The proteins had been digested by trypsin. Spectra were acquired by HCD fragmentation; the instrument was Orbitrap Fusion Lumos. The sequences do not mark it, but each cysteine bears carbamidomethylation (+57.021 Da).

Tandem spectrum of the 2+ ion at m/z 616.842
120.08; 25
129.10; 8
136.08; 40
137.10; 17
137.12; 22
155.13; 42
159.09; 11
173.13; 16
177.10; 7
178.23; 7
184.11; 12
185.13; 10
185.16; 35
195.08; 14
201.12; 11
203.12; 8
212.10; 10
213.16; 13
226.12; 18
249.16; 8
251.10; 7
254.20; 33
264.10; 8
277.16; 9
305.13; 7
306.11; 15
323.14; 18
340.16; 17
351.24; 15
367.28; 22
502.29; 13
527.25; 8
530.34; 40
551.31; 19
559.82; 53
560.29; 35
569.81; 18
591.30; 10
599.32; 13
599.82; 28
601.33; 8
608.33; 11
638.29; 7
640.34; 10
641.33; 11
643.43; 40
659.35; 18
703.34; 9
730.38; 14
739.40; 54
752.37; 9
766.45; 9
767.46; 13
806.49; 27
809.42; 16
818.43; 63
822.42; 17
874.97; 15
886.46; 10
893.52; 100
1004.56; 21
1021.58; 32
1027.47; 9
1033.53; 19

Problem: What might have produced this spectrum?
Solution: NPQSYLYLVK[Label:13C(6)15N(2)] [near certain]

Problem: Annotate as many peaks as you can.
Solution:
893.52 → y7
559.82 → y9^2
155.13 → y1
530.34 → y4
136.08 → imm. Y
643.43 → y5
185.16 → int(LV-CO)
254.20 → y2
1021.58 → y8
806.49 → y6
137.12 → y1-H2O
367.28 → y3
1004.56 → y8-NH3
551.31 → y9-NH3^2
323.14 → b3-NH3
226.12 → int(PQ)
340.16 → b3
195.08 → b2-NH3
213.16 → int(LV)
502.29 → y8-H2O^2
184.11 → a2
608.33 → p-NH3^2
212.10 → b2
277.16 → int(YL)
703.34 → b6
752.37 → int(PQSYLY)
527.25 → int(SYLY)
249.16 → int(YL-CO)
251.10 → int(SY)

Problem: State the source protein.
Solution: Unconventional myosin-Ic (MYO1C, O00159), residues 260 to 269.

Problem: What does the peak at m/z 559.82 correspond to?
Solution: m/z 559.82 is identified as y9^2, representing the last 9 residues (PQSYLYLVK), charge 2+.

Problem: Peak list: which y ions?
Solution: y1, y2, y3, y4, y5, y6, y7, y8 and y9.